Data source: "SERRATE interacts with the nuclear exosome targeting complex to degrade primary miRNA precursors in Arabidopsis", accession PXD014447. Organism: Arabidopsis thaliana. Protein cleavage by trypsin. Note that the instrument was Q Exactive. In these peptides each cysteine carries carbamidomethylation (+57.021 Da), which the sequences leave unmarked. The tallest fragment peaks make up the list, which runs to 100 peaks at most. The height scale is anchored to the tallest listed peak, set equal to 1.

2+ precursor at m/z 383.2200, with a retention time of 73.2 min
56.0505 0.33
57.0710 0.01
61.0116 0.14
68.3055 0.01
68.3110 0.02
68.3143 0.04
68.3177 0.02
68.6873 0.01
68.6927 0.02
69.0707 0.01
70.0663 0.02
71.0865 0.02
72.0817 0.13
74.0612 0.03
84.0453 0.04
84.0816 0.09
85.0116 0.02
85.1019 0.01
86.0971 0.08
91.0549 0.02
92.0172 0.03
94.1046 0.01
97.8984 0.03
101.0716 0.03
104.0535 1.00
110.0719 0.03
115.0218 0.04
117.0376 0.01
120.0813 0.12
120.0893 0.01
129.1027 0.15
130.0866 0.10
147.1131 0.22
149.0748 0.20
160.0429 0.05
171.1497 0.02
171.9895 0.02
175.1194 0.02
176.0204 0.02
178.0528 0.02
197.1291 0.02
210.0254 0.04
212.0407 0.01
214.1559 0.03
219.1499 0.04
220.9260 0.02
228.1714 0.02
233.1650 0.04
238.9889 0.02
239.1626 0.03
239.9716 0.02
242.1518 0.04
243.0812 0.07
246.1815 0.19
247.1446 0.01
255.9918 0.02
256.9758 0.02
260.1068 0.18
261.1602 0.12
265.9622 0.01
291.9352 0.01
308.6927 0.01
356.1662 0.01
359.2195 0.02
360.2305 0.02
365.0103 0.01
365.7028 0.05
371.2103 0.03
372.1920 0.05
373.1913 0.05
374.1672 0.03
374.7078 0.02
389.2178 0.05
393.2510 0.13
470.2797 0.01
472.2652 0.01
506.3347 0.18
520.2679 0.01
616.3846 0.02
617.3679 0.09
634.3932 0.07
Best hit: MGIAFVK [more likely than not, 70%] or MGAIFVK [less likely, 15%]
Observed mass: 764.425 Da
Ion assignments for the first candidate: 104.0535 [imm. M], 147.1131 [y(1)], 246.1815 [y(2)], 129.1027 [y(1)-H2O], 393.2510 [y(3)], 72.0817 [imm. V], 120.0813 [imm. F], 130.0866 [y(1)-NH3], 84.0816 [imm. K-NH3], 617.3679 [y(6)-NH3], 86.0971 [imm. L/I], 634.3932 [y(6)], 373.1913 [b(4)], 389.2178 [int. GIAF], 242.1518 [int. GIA], 219.1499 [int. FV-CO], 228.1714 [y(2)-H2O], 374.7078 [prec-NH3(2+)], 247.1446 [int. FV]